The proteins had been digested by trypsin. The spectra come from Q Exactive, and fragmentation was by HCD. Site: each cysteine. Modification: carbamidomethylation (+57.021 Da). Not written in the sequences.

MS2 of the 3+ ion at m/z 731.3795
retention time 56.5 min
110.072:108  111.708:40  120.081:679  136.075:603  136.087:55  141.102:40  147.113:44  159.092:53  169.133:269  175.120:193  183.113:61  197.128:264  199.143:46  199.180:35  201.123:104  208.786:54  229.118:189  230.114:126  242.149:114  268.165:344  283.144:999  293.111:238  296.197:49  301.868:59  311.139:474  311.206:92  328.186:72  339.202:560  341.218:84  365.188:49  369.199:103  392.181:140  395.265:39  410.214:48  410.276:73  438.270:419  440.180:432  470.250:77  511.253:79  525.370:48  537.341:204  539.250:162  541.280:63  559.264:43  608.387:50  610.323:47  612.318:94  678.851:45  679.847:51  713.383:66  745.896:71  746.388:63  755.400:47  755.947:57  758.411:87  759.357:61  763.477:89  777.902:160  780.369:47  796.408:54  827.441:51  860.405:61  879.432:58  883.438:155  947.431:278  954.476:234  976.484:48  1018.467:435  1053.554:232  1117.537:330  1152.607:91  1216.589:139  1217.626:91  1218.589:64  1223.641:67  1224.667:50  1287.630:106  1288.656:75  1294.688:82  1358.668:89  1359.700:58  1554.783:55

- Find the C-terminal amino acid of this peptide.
  Residue: arginine (R).

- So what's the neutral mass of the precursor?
  It is 2191.117 Da, since (m/z − 1.00728) × 3 gives that value.

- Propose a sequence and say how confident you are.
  {"FYEVVPVAAVVASTM(ox)AATGHR": "secure, 99%"}

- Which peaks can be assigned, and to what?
  H immonium 110.072 | F immonium 120.081 | Y immonium 136.075 | int(VP-CO) 169.133 | y1 175.120 | int(VP) 197.128 | int(VV) 199.143 | int(EV-CO) 201.123 | int(EV) 229.118 | int(ATG) 230.114 | int(VAA) 242.149 | int(PVA) 268.165 | a2 283.144 | int(YE) 293.111 | int(VVP) 296.197 | b2 311.139 | int(EVV) 328.186 | int(PVAA) 339.202 | int(VAAV) 341.218 | y3 369.199 | int(YEV) 392.181 | int(VVPV) 395.265 | int(PVAAV) 438.270 | b3 440.180 | y4 470.250 | a4 511.253 | int(PVAAVV) 537.341 | b4 539.250 | y5 541.280 | y11++ 559.264 | y6 612.318 | y14++ 679.847 | y7 759.357 | y16++ 777.902 | y8-CH4SO 796.408 | y17++ 827.441 | y8 860.405 | y9-CH4SO 883.438 | y9 947.431 | y10-CH4SO 954.476 | y10 1018.467 | y11 1117.537 | y12-CH4SO 1152.607 | y12 1216.589 | y13-CH4SO 1223.641 | y13 1287.630 | y14-CH4SO 1294.688 | y14 1358.668 | y16 1554.783

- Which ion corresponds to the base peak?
  m/z 283.144, ion a2, the first 2 residues (FY), charge 1+, minus CO.